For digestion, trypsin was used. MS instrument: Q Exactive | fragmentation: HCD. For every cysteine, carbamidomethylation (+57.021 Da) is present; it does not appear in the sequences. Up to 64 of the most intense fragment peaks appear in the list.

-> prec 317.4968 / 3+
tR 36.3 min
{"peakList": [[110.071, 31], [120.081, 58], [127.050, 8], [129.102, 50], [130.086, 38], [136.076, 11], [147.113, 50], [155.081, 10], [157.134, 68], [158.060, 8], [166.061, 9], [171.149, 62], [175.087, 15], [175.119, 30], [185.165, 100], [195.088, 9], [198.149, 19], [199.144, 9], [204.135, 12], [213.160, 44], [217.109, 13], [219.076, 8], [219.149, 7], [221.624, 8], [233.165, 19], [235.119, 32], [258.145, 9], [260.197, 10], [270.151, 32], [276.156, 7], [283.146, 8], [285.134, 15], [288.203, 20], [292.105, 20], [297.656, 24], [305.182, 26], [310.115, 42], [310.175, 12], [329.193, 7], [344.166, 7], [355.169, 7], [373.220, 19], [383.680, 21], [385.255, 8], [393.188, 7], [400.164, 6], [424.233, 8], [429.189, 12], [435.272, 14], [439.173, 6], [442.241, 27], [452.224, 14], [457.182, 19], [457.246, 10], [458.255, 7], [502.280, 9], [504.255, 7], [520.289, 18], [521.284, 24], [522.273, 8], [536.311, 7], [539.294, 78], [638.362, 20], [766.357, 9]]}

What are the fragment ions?
Imm-H at 110.07 | Imm-F at 120.08 | y1-H2O at 129.10 | y1-NH3 at 130.09 | Imm-Y at 136.08 | y1 at 147.11 | a2 at 157.13 | y4++ at 297.66 | GDH internal at 310.12 | y2 at 310.18 | y5++ at 355.17 | y6++ at 383.68 | DHF internal at 400.16 | GDHF internal at 457.18 | y3 at 457.25 | y6 at 766.36

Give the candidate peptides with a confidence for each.
- AIGDHFYK | 0.99

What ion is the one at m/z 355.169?
At m/z 355.169: y5++, corresponding to the last 5 residues (DHFYK), charge 2+.

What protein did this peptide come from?
Protein phosphatase 1G (PPM1G, O15355, Homo sapiens), residues 399 to 406 (shared; other genes: 1).

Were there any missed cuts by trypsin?
The peptide contains none.

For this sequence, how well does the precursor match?
The deviation from the calculated m/z of 317.4959 is +2.9 ppm.